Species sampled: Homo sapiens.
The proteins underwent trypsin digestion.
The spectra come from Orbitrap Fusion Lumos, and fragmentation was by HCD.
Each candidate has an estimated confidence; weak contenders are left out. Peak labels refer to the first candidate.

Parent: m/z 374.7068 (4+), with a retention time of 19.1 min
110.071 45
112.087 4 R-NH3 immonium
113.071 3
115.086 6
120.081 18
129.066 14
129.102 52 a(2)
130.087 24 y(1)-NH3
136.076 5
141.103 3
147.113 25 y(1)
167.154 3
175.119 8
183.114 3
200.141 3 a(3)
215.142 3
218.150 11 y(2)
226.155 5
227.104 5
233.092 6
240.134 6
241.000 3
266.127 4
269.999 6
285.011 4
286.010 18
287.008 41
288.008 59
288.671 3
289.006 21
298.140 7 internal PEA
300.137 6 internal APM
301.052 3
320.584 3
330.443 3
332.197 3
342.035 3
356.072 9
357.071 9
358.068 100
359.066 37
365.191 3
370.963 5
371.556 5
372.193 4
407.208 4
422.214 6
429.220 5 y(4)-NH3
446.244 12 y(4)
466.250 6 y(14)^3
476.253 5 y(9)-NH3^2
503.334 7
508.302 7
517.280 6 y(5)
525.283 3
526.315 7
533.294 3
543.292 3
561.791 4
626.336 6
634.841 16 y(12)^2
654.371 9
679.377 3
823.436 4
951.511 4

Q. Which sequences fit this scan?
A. VGAGSRPKPEAPMAK (0.99)

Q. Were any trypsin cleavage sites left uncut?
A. No.

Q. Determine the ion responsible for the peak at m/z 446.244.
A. The ion y(4) accounts for m/z 446.244: the last 4 residues (PMAK), charge 1+.

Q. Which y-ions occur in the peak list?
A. y1, y2, y4, y5, y12 and y14.